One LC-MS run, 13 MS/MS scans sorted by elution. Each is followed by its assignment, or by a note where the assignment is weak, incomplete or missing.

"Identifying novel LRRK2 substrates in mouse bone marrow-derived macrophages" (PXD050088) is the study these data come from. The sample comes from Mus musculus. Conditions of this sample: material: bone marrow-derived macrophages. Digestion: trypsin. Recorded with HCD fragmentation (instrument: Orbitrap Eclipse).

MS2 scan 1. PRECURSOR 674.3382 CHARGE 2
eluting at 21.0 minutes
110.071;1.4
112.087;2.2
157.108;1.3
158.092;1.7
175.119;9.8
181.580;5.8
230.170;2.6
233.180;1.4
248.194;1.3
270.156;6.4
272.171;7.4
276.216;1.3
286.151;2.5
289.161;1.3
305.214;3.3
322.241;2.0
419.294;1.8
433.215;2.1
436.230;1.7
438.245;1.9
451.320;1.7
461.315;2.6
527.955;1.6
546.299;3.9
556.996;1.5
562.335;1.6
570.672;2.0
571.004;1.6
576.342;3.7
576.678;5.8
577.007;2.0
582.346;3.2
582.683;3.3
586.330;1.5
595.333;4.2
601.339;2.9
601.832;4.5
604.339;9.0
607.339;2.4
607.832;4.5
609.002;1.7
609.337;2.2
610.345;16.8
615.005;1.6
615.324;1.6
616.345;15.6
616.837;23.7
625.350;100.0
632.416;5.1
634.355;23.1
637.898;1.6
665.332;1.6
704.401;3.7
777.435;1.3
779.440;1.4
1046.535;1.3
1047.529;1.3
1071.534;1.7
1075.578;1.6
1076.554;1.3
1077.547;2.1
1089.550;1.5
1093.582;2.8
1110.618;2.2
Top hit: (+304.21)-RSSS(+79.97)LGSNR
Posterior probability: 0.70
Alternatives: (+304.21)-RS(+79.97)SSLGSNR - 0.15; (+304.21)-RSS(+79.97)SLGSNR - 0.10
Source protein: Zinc finger CCCH domain-containing protein 13 (Zc3h13, E9Q784)
Precursor neutral mass: 1346.662 Da
Ion assignments (first sequence): 175.119 y1+ +R | 289.161 y2+ +N | 433.215 y4+ +GS | 546.299 y5+ +L | 461.315 b1+ +(+304.21)-R | 157.108 y1-H2O+ | 158.092 y1-NH3+ | 615.324 y6-H3PO4+ | 704.401 b4-H3PO4+ | 1075.578 b8-H3PO4+ | 625.350 parent-H3PO4++ | 665.332 parent-H2O++ | 112.087 immonium R-NH3 | 305.214 intact tag

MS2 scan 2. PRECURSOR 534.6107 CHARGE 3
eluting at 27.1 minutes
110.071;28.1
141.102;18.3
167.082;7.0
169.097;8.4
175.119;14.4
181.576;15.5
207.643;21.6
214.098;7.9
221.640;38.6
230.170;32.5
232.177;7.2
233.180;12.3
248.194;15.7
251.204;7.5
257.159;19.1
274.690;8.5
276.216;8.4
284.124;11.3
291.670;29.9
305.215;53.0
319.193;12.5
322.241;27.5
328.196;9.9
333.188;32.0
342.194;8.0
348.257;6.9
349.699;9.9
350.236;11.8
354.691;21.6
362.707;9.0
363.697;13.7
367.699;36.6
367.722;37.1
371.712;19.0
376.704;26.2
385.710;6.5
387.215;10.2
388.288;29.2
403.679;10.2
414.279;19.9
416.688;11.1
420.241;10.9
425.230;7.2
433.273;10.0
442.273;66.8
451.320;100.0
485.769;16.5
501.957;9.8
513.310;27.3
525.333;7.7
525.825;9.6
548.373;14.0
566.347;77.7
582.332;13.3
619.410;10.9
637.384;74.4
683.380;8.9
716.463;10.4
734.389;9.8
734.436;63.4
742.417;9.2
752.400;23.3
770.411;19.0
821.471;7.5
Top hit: (+304.21)-HAS(+79.97)TSPADK(+304.21)
Posterior probability: 0.98
Chemical formula: C53[13C]14H111N14[15N]4O24P
Theoretical neutral mass: 1600.8107 Da
Precursor mass error: -0.3 ppm
Source protein: E3 ubiquitin-protein ligase UBR4 (Ubr4, A2AN08)
Precursor neutral mass: 1600.810 Da
Ion assignments: 451.320 y1+ +K(+304.21) | 566.347 y2+ +D | 637.384 y3+ +A | 319.193 y3++ | 734.436 y4+ +P | 367.722 y4++ | 821.471 y5+ +S | 442.273 b1+ +(+304.21)-H | 221.640 b1++ | 513.310 b2+ +A | 257.159 b2++ | 582.332 b3-H3PO4+ | 291.670 b3-H3PO4++ | 683.380 b4-H3PO4+ | 342.194 b4-H3PO4++ | 770.411 b5-H3PO4+ | 385.710 b5-H3PO4++ | 414.279 a1+ | 501.957 parent-H3PO4+++ | 141.102 PA-CO internal | 169.097 PA internal | 284.124 PAD internal | 110.071 immonium H | 305.215 intact tag

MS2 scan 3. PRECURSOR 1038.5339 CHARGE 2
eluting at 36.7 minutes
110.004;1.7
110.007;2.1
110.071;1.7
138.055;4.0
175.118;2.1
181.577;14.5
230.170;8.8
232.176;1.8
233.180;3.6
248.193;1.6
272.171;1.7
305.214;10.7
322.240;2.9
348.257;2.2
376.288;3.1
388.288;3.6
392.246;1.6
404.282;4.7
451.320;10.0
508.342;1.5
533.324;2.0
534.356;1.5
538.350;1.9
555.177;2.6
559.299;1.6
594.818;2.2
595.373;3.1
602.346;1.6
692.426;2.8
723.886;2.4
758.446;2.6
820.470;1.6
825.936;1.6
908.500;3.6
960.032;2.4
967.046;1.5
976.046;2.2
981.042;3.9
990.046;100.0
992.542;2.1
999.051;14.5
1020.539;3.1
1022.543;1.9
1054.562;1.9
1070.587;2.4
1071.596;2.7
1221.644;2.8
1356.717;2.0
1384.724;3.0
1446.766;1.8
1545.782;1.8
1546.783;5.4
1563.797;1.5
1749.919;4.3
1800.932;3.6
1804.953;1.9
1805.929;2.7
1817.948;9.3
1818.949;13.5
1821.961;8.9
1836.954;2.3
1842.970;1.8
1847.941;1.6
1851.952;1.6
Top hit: (+304.21)-VES(+79.97)RPTNPSEGSK(+304.21)
Posterior probability: 0.85
Alternatives: (+304.21)-VESRPT(+79.97)NPSEGSK(+304.21) - 0.05
Chemical formula: C72[13C]14H145N20[15N]4O32P
Theoretical neutral mass: 2075.0545 Da
Precursor mass error: -0.6 ppm
Source protein: Trafficking protein particle complex subunit 9 (Trappc9, Q3U0M1)
Precursor neutral mass: 2075.053 Da
Ion assignments (first sequence): 451.320 y1+ +K(+304.21) | 538.350 y2+ +S | 595.373 y3+ +G | 908.500 y6+ +PSE | 1022.543 y7+ +N | 404.282 b1+ +(+304.21)-V | 533.324 b2+ +E | 602.346 b3-H3PO4+ | 758.446 b4-H3PO4+ | 1070.587 b7-H3PO4+ | 376.288 a1+ | 305.214 intact tag | 1071.596 b7-H3PO4+ iso1

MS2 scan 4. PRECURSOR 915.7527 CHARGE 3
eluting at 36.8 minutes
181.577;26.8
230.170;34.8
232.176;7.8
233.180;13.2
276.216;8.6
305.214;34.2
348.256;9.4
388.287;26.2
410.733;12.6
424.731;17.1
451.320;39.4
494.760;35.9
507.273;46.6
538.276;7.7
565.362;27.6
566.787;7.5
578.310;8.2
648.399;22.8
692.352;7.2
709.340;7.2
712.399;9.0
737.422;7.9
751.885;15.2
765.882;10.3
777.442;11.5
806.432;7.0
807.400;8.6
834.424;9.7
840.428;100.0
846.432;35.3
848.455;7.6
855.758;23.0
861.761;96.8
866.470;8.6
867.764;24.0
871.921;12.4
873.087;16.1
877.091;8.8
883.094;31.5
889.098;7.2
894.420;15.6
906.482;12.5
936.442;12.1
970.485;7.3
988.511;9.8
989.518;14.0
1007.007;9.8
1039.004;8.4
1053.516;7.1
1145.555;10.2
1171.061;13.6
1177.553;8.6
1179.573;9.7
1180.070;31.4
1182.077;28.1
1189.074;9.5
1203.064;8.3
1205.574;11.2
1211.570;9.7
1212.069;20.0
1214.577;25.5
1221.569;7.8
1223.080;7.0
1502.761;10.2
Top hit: (+304.21)-SDANRAS(+79.97)SGGGGGGLM(+15.99)EEM(+15.99)NK(+304.21)
Posterior probability: 0.95
Chemical formula: C93[13C]14H180N29[15N]4O44PS2
Theoretical neutral mass: 2744.2392 Da
Precursor mass error: -1.1 ppm
Source protein: Ena/VASP-like protein (Evl, P70429)
Precursor neutral mass: 2744.236 Da
Ion assignments: 451.320 y1+ +K(+304.21) | 565.362 y2+ +N | 712.399 y3+ +M(+15.99) | 970.485 y5+ +EE | 507.273 b2+ +(+304.21)-SD | 578.310 b3+ +A | 692.352 b4+ +N | 848.455 b5+ +R | 424.731 b5++ | 648.399 y3-CH4SO+ | 777.442 y4-CH4SO+ | 906.482 y5-CH4SO+ | 1053.516 y6-CH4SO+ | 988.511 b7-H3PO4+ | 494.760 b7-H3PO4++ | 538.276 b8-H3PO4++ | 566.787 b9-H3PO4++ | 709.340 b14-H3PO4++ | 765.882 b15-H3PO4++ | 883.094 parent-H3PO4+++ | 894.420 parent-CH4SO+++ | 305.214 intact tag

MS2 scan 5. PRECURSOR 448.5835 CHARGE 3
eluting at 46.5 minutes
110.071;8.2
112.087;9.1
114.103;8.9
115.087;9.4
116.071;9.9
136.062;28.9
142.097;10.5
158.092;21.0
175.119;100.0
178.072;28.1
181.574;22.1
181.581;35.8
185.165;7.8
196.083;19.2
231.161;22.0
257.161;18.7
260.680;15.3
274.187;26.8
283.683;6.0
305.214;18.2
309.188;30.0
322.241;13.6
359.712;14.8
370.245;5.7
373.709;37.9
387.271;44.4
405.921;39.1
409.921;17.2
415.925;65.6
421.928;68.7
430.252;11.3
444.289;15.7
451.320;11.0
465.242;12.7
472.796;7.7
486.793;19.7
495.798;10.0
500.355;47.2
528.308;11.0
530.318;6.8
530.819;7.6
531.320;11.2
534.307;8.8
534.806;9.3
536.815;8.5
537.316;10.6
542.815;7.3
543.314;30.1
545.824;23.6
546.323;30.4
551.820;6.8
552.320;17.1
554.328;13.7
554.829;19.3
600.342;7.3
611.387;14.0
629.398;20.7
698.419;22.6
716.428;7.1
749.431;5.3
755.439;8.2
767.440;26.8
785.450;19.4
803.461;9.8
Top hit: (+304.21)-RSS(+79.97)ELLVR
Posterior probability: 0.75
Alternatives: (+304.21)-RS(+79.97)SELLVR - 0.20
Source protein: Kinesin light chain 4 (Klc4, Q9DBS5)
Precursor neutral mass: 1342.729 Da
Ion assignments (first sequence): 175.119 y1+ +R | 274.187 y2+ +V | 387.271 y3+ +L | 500.355 y4+ +L | 629.398 y5+ +E | 231.161 b1++ +(+304.21)-R | 158.092 y1-NH3+ | 257.161 y2-NH3+ | 370.245 y3-NH3+ | 611.387 y5-H2O+ | 698.419 y6-H3PO4+ | 785.450 y7-H3PO4+ | 531.320 b2-NH3+ | 309.188 b3-H3PO4++ | 373.709 b4-H3PO4++ | 430.252 b5-H3PO4++ | 486.793 b6-H3PO4++ | 415.925 parent-H3PO4+++ | 112.087 immonium R-NH3 | 305.214 intact tag

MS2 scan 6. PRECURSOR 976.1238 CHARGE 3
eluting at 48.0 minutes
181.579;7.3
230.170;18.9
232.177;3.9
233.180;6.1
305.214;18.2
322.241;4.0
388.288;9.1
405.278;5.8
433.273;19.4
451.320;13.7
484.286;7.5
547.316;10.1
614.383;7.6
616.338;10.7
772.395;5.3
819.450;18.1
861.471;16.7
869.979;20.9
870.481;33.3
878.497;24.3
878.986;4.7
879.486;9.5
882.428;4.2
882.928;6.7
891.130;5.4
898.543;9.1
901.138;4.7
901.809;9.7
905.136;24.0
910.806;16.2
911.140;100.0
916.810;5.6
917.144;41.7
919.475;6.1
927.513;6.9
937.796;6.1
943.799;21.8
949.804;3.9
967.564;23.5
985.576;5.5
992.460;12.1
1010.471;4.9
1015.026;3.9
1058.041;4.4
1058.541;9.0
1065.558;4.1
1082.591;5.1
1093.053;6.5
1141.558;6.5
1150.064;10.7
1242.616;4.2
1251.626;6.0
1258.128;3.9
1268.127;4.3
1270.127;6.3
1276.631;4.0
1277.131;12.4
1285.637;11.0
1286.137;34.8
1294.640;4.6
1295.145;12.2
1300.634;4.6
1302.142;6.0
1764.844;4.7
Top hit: (+304.21)-QNS(+79.97)SSSDSGGSIVRDS(+79.97)QRYK(+304.21)
Posterior probability: 0.80
Precursor neutral mass: 2925.350 Da
Ion assignments: 451.320 y1+ +K(+304.21) | 614.383 y2+ +Y | 898.543 y4+ +QR | 433.273 b1+ +(+304.21)-Q | 547.316 b2+ +N | 967.564 y5-H3PO4+ | 484.286 y5-H3PO4++ | 1082.591 y6-H3PO4+ | 869.979 y13-H3PO4++ | 1058.041 y17-H3PO4++ | 616.338 b3-H3PO4+ | 992.460 b7-H3PO4+ | 882.428 b15-H3PO4++ | 405.278 a1+ | 305.214 intact tag | 870.481 y13-H3PO4++ iso1 | 882.928 b15-H3PO4++ iso1 | 1058.541 y17-H3PO4++ iso1

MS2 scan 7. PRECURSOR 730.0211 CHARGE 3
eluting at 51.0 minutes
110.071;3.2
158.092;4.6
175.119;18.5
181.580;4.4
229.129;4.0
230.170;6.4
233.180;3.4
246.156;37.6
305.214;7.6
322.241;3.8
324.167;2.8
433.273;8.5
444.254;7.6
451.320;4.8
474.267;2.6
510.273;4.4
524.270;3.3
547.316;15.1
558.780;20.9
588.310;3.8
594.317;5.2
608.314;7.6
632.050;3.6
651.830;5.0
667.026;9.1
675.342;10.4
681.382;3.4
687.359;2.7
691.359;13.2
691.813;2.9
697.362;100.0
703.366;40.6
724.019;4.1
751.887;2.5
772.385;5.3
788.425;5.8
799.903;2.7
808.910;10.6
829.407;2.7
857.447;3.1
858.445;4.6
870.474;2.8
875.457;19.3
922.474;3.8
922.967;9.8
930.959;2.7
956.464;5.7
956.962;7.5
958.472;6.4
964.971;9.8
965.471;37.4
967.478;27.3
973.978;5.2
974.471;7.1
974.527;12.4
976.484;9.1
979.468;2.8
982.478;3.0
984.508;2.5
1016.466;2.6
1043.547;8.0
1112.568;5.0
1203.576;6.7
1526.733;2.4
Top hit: (+304.21)-QNPSRC(+57.02)S(+79.97)VSLSNVEAR
Posterior probability: 0.99
Chemical formula: C79[13C]7H148N27[15N]2O33PS
Theoretical neutral mass: 2187.0428 Da
Precursor mass error: -0.6 ppm
Source protein: Cytosolic phospholipase A2 (Pla2g4a, P47713)
Precursor neutral mass: 2187.041 Da
Ion assignments: 175.119 y1+ +R | 246.156 y2+ +A | 474.267 y4+ +VE | 588.310 y5+ +N | 675.342 y6+ +S | 788.425 y7+ +L | 875.457 y8+ +S | 974.527 y9+ +V | 433.273 b1+ +(+304.21)-Q | 547.316 b2+ +N | 444.254 b5++ +PSR | 524.270 b6++ +C(+57.02) | 158.092 y1-NH3+ | 229.129 y2-NH3+ | 857.447 y8-H2O+ | 1043.547 y10-H3PO4+ | 1203.576 y11-H3PO4+ | 772.385 y14-H3PO4++ | 829.407 y15-H3PO4++ | 870.474 b5-NH3+ | 558.780 b7-H3PO4++ | 608.314 b8-H3PO4++ | 651.830 b9-H3PO4++ | 691.813 b9-H2O++ | 751.887 b11-H3PO4++ | 808.910 b12-H3PO4++ | 922.967 b14-H3PO4++ | 697.362 parent-H3PO4+++ | 724.019 parent-H2O+++ | 305.214 intact tag

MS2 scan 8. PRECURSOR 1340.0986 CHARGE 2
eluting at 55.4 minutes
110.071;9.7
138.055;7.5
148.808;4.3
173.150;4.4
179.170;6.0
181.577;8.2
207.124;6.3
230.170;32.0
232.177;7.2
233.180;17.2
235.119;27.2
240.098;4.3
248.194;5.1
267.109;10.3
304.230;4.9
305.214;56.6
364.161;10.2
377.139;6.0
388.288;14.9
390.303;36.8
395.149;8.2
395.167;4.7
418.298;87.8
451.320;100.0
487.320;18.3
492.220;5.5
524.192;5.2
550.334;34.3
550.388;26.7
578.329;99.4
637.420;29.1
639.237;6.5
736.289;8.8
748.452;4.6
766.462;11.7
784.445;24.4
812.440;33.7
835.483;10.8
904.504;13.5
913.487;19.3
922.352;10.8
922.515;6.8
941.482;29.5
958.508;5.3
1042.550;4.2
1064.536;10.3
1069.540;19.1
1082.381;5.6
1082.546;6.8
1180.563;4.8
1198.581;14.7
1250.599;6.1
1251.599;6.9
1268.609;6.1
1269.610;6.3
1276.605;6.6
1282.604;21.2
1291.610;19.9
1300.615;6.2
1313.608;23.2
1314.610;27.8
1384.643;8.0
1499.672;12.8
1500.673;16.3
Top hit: (+304.21)-LC(+57.02)PHEQEDADC(+57.02)SS(+79.97)ESVK(+304.21)
Posterior probability: 0.85
Alternatives: (+304.21)-LC(+57.02)PHEQEDADC(+57.02)S(+79.97)SESVK(+304.21) - 0.10
Chemical formula: C94[13C]14H174N25[15N]4O43PS2
Theoretical neutral mass: 2678.1850 Da
Precursor mass error: -0.9 ppm
Source protein: Macrophage scavenger receptor types I and II (Msr1, P30204)
Precursor neutral mass: 2678.183 Da
Ion assignments (first sequence): 451.320 y1+ +K(+304.21) | 550.388 y2+ +V | 637.420 y3+ +S | 766.462 y4+ +E | 418.298 b1+ +(+304.21)-L | 578.329 b2+ +C(+57.02) | 812.440 b4+ +PH | 941.482 b5+ +E | 1069.540 b6+ +Q | 1198.581 b7+ +E | 1313.608 b8+ +D | 1384.643 b9+ +A | 1499.672 b10+ +D | 748.452 y4-H2O+ | 835.483 y5-H3PO4+ | 922.515 y6-H3PO4+ | 1082.546 y7-H3PO4+ | 1268.609 y9-H3PO4+ | 1180.563 b7-H2O+ | 390.303 a1+ | 550.334 a2+ | 784.445 a4+ | 913.487 a5+ | 207.124 PH-CO internal | 235.119 PH internal | 267.109 HE internal | 364.161 PHE internal | 395.149 C(+57.02)PH internal | 395.167 HEQ internal | 492.220 PHEQ internal | 524.192 C(+57.02)PHE internal | 736.289 PHEQED internal | 110.071 immonium H | 305.214 intact tag | 1269.610 y9-H3PO4+ iso1 | 1314.610 b8+ iso1 | 1500.673 b10+ iso1

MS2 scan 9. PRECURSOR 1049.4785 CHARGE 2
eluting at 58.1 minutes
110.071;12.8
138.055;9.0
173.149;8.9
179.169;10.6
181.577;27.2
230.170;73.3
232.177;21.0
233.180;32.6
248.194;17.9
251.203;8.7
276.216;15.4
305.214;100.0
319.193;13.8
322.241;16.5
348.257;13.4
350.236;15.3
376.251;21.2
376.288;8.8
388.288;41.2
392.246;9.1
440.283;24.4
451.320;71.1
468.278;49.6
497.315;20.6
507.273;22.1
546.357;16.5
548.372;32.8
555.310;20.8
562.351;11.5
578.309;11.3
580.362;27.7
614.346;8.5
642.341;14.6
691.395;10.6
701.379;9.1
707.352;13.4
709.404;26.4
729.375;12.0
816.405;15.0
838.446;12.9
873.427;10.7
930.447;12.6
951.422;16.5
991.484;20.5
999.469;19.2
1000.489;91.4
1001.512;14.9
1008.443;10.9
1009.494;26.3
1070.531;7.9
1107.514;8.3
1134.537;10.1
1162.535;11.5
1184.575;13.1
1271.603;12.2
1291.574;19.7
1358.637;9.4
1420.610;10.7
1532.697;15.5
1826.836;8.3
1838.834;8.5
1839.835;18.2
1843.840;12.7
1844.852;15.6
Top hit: (+304.21)-YSSSSGGS(+79.97)YEEEK(+304.21)
Posterior probability: 0.99
Chemical formula: C74[13C]14H135N16[15N]4O36P
Theoretical neutral mass: 2096.9437 Da
Precursor mass error: -0.6 ppm
Source protein: FRY like transcription coactivator (Fryl, F8VQ05)
Precursor neutral mass: 2096.942 Da
Ion assignments: 451.320 y1+ +K(+304.21) | 580.362 y2+ +E | 709.404 y3+ +E | 838.446 y4+ +E | 1001.512 y5+ +Y | 468.278 b1+ +(+304.21)-Y | 555.310 b2+ +S | 642.341 b3+ +S | 729.375 b4+ +S | 816.405 b5+ +S | 873.427 b6+ +G | 930.447 b7+ +G | 562.351 y2-H2O+ | 691.395 y3-H2O+ | 1070.531 y6-H3PO4+ | 1184.575 y8-H3PO4+ | 1271.603 y9-H3PO4+ | 1358.637 y10-H3PO4+ | 1532.697 y12-H3PO4+ | 999.469 b8-H3PO4+ | 1162.535 b9-H3PO4+ | 1291.574 b10-H3PO4+ | 1420.610 b11-H3PO4+ | 440.283 a1+ | 614.346 a3+ | 701.379 a4+ | 1000.489 parent-H3PO4++ | 305.214 intact tag

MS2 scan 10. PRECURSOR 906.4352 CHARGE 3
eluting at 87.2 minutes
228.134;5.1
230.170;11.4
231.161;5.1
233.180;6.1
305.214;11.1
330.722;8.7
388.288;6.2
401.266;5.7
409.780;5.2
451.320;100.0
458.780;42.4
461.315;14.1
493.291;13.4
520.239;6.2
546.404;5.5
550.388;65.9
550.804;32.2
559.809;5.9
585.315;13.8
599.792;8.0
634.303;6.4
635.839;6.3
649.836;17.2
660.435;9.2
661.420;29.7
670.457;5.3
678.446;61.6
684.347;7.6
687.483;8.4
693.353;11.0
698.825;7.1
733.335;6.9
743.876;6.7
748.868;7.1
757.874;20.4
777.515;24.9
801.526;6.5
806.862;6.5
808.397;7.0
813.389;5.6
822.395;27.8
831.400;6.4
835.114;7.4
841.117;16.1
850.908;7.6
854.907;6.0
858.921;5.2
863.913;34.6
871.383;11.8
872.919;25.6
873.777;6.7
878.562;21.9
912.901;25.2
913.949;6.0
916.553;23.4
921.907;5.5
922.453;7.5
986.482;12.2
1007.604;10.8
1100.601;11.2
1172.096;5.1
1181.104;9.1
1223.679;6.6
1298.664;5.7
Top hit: (+304.21)-RIINDS(+79.97)DS(+79.97)ESEETVQVK(+304.21)
Posterior probability: 0.99
Chemical formula: C95[13C]14H185N25[15N]4O46P2
Theoretical neutral mass: 2716.2855 Da
Precursor mass error: -0.6 ppm
Source protein: Replication factor C subunit 1 (Rfc1, G3UWX1)
Precursor neutral mass: 2716.284 Da
Ion assignments: 451.320 y1+ +K(+304.21) | 550.388 y2+ +V | 678.446 y3+ +Q | 777.515 y4+ +V | 878.562 y5+ +T | 1007.604 y6+ +E | 1223.679 y8+ +SE | 461.315 b1+ +(+304.21)-R | 231.161 b1++ | 687.483 b3+ +II | 801.526 b4+ +N | 401.266 b4++ | 916.553 b5+ +D | 458.780 b5++ | 599.792 b7++ +S(+79.97)D | 660.435 y3-H2O+ | 661.420 y3-NH3+ | 670.457 b3-NH3+ | 493.291 b6-H3PO4++ | 1100.601 b7-H3PO4+ | 550.804 b7-H3PO4++ | 634.303 b8-H3PO4++ | 698.825 b9-H3PO4++ | 806.862 b11-H3PO4++ | 871.383 b12-H3PO4++ | 921.907 b13-H3PO4++ | 546.404 a2+ | 873.777 parent-H3PO4+++ | 228.134 IN internal | 305.214 intact tag

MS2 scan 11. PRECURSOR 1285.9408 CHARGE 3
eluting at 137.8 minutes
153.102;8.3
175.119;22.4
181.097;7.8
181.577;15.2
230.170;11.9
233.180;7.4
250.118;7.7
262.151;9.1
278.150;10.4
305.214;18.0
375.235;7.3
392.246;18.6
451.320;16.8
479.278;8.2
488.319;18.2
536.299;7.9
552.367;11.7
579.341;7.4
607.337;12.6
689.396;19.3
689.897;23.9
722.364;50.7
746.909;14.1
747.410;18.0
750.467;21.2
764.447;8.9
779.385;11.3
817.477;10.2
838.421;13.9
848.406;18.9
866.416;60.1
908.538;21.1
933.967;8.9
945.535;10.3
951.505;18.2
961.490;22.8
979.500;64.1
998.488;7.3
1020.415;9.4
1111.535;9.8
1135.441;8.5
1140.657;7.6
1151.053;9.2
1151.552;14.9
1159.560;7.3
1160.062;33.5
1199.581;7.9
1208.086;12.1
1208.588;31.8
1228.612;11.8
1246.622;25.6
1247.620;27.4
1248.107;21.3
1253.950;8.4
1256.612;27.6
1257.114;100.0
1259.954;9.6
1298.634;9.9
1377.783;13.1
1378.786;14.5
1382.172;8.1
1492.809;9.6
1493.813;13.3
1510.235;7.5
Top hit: (+304.21)-SSGADGSLPST(+79.97)PPPPEEEEDDLYRQSLEIISR
Posterior probability: 0.75
Alternatives: (+304.21)-SSGADGSLPS(+79.97)TPPPPEEEEDDLYRQSLEIISR - 0.25
Source protein: Induced myeloid leukemia cell differentiation protein Mcl-1 homolog (Mcl1, P97287)
Precursor neutral mass: 3854.801 Da
Ion assignments (first sequence): 175.119 y1+ +R | 262.151 y2+ +S | 375.235 y3+ +I | 488.319 y4+ +I | 817.477 y7+ +SLE | 945.535 y8+ +Q | 1377.783 y11+ +LYR | 689.396 y11++ | 1492.809 y12+ +D | 746.909 y12++ | 1159.560 y19++ | 1208.086 y20++ +P | 1256.612 y21++ +P | 392.246 b1+ +(+304.21)-S | 479.278 b2+ +S | 536.299 b3+ +G | 607.337 b4+ +A | 722.364 b5+ +D | 779.385 b6+ +G | 866.416 b7+ +S | 979.500 b8+ +L | 1151.053 y19-NH3++ | 1199.581 y20-NH3++ | 1248.107 y21-NH3++ | 848.406 b7-H2O+ | 961.490 b8-H2O+ | 1246.622 b11-H3PO4+ | 579.341 a4+ | 838.421 a7+ | 951.505 a8+ | 305.214 intact tag | 689.897 y11++ iso1 | 747.410 y12++ iso1 | 1151.552 y19-NH3++ iso1 | 1208.588 y20++ iso1 | 1247.620 b11-H3PO4+ iso1 | 1378.786 y11+ iso1 | 1493.813 y12+ iso1

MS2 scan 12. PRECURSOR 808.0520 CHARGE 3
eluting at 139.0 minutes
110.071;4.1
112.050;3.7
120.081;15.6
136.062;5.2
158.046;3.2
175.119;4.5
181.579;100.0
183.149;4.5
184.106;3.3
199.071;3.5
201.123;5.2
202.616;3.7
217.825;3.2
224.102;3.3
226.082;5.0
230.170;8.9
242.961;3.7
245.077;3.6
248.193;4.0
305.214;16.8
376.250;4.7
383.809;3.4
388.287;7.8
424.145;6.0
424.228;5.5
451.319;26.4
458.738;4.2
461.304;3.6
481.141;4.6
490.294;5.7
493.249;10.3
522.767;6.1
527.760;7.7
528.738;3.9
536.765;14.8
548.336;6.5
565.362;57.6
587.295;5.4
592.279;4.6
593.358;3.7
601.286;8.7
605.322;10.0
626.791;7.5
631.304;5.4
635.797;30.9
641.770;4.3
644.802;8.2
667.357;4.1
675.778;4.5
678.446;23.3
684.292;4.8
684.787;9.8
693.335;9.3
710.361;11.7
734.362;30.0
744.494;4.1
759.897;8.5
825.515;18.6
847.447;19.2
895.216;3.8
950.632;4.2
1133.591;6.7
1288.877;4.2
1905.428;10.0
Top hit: (+304.21)-GQDELS(+79.97)SSES(+79.97)LFINK(+304.21)
Posterior probability: 0.30
Alternatives: (+304.21)-GQDELS(+79.97)SS(+79.97)ESLFINK(+304.21) - 0.25; (+304.21)-GQDELS(+79.97)S(+79.97)SESLFINK(+304.21) - 0.25; (+304.21)-GQDELSS(+79.97)SES(+79.97)LFINK(+304.21) - 0.05
Precursor neutral mass: 2421.134 Da
Ion assignments (first sequence): 451.319 y1+ +K(+304.21) | 565.362 y2+ +N | 678.446 y3+ +I | 825.515 y4+ +F | 490.294 b2+ +(+304.21)-GQ | 605.322 b3+ +D | 734.362 b4+ +E | 847.447 b5+ +L | 548.336 y2-NH3+ | 120.081 immonium F | 305.214 intact tag

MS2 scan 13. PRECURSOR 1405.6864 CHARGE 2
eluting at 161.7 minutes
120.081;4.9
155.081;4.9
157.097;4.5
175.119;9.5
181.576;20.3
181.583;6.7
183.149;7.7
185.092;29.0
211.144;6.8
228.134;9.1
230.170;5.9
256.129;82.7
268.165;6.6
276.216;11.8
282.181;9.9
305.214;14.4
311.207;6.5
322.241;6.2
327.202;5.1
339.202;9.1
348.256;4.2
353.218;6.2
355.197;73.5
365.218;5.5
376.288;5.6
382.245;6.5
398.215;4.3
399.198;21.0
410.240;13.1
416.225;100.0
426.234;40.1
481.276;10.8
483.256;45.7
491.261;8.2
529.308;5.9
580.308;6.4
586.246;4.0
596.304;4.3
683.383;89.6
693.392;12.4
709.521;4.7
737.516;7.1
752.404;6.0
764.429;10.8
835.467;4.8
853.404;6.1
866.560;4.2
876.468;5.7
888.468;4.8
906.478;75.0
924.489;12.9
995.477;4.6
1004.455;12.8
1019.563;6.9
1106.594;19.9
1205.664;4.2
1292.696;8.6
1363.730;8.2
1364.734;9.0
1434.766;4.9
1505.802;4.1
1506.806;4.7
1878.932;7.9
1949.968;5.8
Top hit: (+42.01)-AAAVAGPLAAGGEEAAASVSLPGS(+79.97)PGLPGSR
Posterior probability: 0.99
Chemical formula: C117H193N34O44P
Theoretical neutral mass: 2809.3648 Da
Precursor mass error: -2.3 ppm
Precursor neutral mass: 2809.358 Da
Ion assignments: 175.119 y1+ +R | 416.225 y4+ +PGS | 529.308 y5+ +L | 683.383 y7+ +PG | 1004.455 y10+ +PGS(+79.97) | 185.092 b2+ +(+42.01)-AA | 256.129 b3+ +A | 355.197 b4+ +V | 426.234 b5+ +A | 483.256 b6+ +G | 580.308 b7+ +P | 693.392 b8+ +L | 764.429 b9+ +A | 835.467 b10+ +A | 398.215 y4-H2O+ | 399.198 y4-NH3+ | 752.404 y8-H3PO4+ | 906.478 y10-H3PO4+ | 1019.563 y11-H3PO4+ | 1106.594 y12-H3PO4+ | 1205.664 y13-H3PO4+ | 1292.696 y14-H3PO4+ | 1363.730 y15-H3PO4+ | 1434.766 y16-H3PO4+ | 1505.802 y17-H3PO4+ | 157.097 a2+ | 228.134 a3+ | 327.202 a4+ | 155.081 GP internal | 183.149 PL-CO internal | 211.144 PL internal | 268.165 GPL internal | 282.181 PLA internal | 339.202 AGPL internal | 353.218 PLAA internal | 365.218 PGLP internal | 410.240 PLAAG internal | 1364.734 y15-H3PO4+ iso1 | 1506.806 y17-H3PO4+ iso1